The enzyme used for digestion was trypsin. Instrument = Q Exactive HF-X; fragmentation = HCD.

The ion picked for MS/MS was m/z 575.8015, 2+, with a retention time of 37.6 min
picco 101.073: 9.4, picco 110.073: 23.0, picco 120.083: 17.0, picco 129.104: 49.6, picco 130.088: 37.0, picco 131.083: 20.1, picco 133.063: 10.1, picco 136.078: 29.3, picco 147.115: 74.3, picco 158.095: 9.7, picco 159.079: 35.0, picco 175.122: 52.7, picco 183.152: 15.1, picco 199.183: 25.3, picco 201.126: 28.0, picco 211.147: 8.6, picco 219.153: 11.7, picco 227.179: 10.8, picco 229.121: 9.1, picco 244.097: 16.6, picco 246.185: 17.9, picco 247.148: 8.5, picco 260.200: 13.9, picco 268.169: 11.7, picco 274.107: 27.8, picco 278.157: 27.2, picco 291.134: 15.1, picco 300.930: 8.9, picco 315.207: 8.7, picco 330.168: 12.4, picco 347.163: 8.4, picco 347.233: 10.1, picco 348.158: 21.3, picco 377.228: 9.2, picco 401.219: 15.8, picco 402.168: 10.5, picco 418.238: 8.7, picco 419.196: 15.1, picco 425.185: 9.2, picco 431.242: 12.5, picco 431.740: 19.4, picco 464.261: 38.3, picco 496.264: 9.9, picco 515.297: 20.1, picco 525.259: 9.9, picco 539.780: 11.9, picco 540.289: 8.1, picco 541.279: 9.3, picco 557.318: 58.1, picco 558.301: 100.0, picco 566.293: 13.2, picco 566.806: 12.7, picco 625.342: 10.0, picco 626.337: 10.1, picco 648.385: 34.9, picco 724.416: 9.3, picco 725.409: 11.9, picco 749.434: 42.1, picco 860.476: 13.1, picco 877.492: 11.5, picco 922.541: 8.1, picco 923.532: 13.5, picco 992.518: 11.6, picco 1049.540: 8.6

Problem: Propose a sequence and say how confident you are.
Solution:
1. TGDQTAISVMK (99%)

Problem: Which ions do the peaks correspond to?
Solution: 147.115 y1, 278.157 y2, 377.228 y3, 464.261 y4, 648.385 y6, 749.434 y7, 877.492 y8, 992.518 y9, 1049.540 y10, 159.079 b2, 274.107 b3, 402.168 b4, 129.104 y1-H2O, 130.088 y1-NH3, 860.476 y8-NH3, 131.083 a2, 101.073 imm(Q)

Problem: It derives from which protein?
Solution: Aminotransferase (aspB, A0A1D2K806, Brochothrix thermosphacta), residues 285 to 295.

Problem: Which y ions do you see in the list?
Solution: y1, y2, y3, y4, y6, y7, y8, y9 and y10.

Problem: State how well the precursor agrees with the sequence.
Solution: m/z calculated: 575.7923. Resulting error: +16.0 ppm.

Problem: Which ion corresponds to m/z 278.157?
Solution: The signal at m/z 278.157 is annotated y2: the last 2 residues (MK), charge 1+.